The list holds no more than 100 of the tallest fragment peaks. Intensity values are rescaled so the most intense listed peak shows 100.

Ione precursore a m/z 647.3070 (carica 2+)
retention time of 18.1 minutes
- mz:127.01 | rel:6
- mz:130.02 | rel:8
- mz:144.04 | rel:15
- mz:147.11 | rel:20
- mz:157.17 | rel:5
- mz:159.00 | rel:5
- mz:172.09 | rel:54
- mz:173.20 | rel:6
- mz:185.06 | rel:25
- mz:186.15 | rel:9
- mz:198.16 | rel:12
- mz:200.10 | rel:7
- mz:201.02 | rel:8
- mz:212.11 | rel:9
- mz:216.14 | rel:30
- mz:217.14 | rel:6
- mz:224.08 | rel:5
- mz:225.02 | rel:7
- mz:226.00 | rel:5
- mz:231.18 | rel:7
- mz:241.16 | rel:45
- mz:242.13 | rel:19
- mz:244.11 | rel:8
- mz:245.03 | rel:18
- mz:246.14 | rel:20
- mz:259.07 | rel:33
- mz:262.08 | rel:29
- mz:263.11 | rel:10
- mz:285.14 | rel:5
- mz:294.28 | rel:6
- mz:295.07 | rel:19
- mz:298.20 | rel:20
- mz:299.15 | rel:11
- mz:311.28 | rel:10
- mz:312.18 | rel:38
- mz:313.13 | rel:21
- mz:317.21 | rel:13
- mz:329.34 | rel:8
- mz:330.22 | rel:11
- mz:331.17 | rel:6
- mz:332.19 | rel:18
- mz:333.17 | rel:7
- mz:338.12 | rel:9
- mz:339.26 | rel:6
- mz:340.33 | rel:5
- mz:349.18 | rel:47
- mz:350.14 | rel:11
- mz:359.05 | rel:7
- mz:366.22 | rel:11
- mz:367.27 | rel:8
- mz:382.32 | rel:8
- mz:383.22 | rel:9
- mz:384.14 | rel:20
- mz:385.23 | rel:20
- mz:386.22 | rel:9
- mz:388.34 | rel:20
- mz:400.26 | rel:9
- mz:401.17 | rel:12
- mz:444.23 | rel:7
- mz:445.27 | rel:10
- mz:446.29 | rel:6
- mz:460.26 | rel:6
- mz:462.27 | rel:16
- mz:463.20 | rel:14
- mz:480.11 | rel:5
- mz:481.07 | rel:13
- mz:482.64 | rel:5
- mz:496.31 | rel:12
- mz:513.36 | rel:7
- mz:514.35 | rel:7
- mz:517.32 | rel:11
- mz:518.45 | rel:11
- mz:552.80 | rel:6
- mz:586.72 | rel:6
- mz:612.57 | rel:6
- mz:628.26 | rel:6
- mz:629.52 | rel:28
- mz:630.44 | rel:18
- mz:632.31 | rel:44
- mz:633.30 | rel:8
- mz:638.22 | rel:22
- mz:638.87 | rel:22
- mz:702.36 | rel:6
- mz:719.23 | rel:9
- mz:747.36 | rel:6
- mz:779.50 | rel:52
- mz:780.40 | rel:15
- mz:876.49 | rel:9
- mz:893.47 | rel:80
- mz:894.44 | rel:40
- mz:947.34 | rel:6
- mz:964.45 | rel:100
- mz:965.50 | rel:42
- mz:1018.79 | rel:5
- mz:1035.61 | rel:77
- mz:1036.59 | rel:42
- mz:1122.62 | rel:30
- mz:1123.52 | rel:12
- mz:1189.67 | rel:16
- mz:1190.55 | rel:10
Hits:
1. NGSAANFDEAAVK: almost certain
Modifications: none | Precursor mass error: -0.2 ppm | Cleavages seen: 11 of 12 | Protein's organism: Ruminiclostridium cellulolyticum | Residues the ladder does not order: N1-G2
Annotation: 130.02 is y1-NH3, 144.04 is a2, 147.11 is y1, 172.09 is b2, 231.18 is a3, 241.16 is b3-H2O, 246.14 is y2, 259.07 is b3, 312.18 is b4-H2O, 317.21 is y3, 330.22 is b4, 383.22 is b5-H2O, 384.14 is b5-NH3, 388.34 is y4, 401.17 is b5, 517.32 is y5, 518.45 is y10²⁺, 632.31 is y6, 633.30 is y6 iso1, 638.22 is precursor-H2O²⁺, 779.50 is y7, 780.40 is y7 iso1, 876.49 is y8-NH3, 893.47 is y8, 894.44 is y8 iso1, 964.45 is y9, 965.50 is y9 iso1, 1035.61 is y10, 1036.59 is y10 iso1, 1122.62 is y11, 1123.52 is y11 iso1

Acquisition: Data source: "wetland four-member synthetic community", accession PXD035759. Sample details: organism: Ruminiclostridium cellulolyticum + Desulfovibrio vulgaris + Methanospirillum hungatei + Methanosaeta concilii; strain: H10 + Hildenborough + JF-1 + GP6; material: cells (quad-culture cell pellet); medium: modified VM medium with 10 g/L cellulose. Peptides were produced with trypsin as the protease. The measurements used LTQ Orbitrap Elite as the mass spectrometer and HCD for fragmentation. Low-resolution MS/MS; allow 0.5 m/z on fragment masses.